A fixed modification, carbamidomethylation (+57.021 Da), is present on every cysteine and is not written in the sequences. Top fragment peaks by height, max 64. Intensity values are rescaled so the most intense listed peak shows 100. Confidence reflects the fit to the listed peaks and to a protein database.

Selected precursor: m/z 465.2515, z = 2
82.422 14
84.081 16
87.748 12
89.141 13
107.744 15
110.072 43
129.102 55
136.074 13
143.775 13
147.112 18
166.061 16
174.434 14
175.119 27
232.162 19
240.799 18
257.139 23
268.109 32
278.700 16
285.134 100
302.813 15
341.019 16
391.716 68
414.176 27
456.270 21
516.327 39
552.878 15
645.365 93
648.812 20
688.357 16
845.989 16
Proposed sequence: FHEVGGKR
Reliability: fairly high, 95%
Formula: C41H64N14O11
Calculated monoisotopic mass: 928.4879 Da
Explained intensity: 53%
Bond coverage: 4 of 7
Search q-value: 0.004
Protein's organism: Aspergillus brasiliensis
Observed mass: 928.488 Da
Matched peaks:
82.422 14 unknown
84.081 16 imm K-NH3
87.748 12 unknown
89.141 13 unknown
107.744 15 unknown
110.072 43 imm H
129.102 55 unknown
136.074 13 unknown
143.775 13 unknown
147.112 18 unknown
166.061 16 unknown
174.434 14 unknown
175.119 27 y1
232.162 19 unknown
240.799 18 unknown
257.139 23 a2
268.109 32 unknown
278.700 16 unknown
285.134 100 b2
302.813 15 unknown
341.019 16 unknown
391.716 68 y7^2+
414.176 27 b3
456.270 21 unknown
516.327 39 y5
552.878 15 unknown
645.365 93 y6
648.812 20 unknown
688.357 16 unknown
845.989 16 unknown

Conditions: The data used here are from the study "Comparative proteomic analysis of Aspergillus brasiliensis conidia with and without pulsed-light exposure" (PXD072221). Species sampled: Aspergillus brasiliensis CBS 101740. Proteins briefly migrated in SDS-PAGE, excised as a single band, cysteines alkylated, trypsin digested; label-free LC-MS/MS on a Q Exactive HF. Conditions of this sample: strain: CBS 101740; material: conidia; treatment: pulsed light; dose: 1.24 J/cm2. Protease for the digest: trypsin. Instrument: Q Exactive HF.